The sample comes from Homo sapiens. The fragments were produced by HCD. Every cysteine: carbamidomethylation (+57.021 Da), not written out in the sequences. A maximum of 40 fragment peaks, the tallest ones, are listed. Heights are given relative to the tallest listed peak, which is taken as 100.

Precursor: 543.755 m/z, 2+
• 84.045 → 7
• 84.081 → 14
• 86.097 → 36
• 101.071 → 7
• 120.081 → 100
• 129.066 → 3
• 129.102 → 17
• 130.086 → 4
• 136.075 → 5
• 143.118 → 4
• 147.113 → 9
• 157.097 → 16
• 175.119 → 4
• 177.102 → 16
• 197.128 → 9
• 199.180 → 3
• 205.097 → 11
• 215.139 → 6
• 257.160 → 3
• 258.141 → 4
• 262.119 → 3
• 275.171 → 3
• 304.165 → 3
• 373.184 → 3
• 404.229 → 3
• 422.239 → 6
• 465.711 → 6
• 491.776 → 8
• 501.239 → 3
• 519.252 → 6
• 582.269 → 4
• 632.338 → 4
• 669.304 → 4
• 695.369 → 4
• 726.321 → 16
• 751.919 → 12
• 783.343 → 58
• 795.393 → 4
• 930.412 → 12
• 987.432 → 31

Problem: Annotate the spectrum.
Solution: y1 +K at 147.113, y2 +Q at 275.171, y3 +F at 422.239, y4 +C at 582.269, y5 +S at 669.304, y6 +G at 726.321, y7 +G at 783.343, y8 +F at 930.412, y8++ at 465.711, y9 +G at 987.432, b2 +VG at 157.097, b3 +F at 304.165, y1-NH3 at 130.086, y2-H2O at 257.160, y2-NH3 at 258.141, y3-H2O at 404.229, a2 at 129.102, GF-CO internal at 177.102, GF internal at 205.097, GFG internal at 262.119, Q-NH3 immonium at 84.045, K-NH3 immonium at 84.081, Q immonium at 101.071, F immonium at 120.081

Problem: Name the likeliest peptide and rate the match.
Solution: VGFGGSCFQK (confident)

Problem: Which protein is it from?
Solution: UDP-glucose 6-dehydrogenase (UGDH, O60701), residues 270 to 279.

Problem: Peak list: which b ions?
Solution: b2 and b3.

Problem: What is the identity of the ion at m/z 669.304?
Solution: m/z 669.304: y5, the last 5 residues (SCFQK), charge 1+.